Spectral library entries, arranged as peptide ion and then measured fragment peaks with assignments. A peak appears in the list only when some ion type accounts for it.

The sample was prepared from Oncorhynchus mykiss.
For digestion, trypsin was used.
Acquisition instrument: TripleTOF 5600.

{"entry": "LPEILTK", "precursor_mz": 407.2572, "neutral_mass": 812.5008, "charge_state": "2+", "msms": [[230.154, 29, "y2-H2O"], [248.162, 134, "y2"], [340.189, 149, "b3"], [341.710, 74, "y6-H2O^2+"], [350.714, 570, "y6^2+"], [361.240, 105, "y3"], [425.273, 44, "a4"], [453.271, 105, "b4"], [474.335, 149, "y4"], [603.368, 256, "y5"], [700.420, 1000, "y6"]]}
Assignment confidence: 0.99